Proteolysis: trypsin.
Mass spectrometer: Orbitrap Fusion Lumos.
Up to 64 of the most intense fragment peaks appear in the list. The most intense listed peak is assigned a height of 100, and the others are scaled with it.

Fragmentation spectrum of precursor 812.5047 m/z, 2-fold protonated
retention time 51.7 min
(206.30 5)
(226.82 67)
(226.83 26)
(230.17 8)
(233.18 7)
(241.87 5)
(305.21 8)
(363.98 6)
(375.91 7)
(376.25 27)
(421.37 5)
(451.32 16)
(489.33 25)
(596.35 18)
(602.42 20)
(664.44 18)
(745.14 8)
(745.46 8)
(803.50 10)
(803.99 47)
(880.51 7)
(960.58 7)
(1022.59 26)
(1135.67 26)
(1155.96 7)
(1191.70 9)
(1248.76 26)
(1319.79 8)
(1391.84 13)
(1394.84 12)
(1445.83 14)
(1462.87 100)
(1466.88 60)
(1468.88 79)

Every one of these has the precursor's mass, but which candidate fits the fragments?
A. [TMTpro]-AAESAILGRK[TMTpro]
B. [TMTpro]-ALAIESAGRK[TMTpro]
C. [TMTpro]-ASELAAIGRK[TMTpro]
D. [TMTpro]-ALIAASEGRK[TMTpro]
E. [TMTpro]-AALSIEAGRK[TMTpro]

Answer: D ([TMTpro]-ALIAASEGRK[TMTpro]). The b and y ions that match come to 5 for A, 7 for B, 5 for C, 10 for D and 5 for E.

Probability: 99%
Annotated peaks:
whole tag 305.21
b1 376.25
y1 451.32
b2 489.33
b3 602.42
y3 664.44
prec-H2O²⁺ 803.50
prec-NH3²⁺ 803.99
y5 880.51
b7 960.58
y7 1022.59
y8 1135.67
y9 1248.76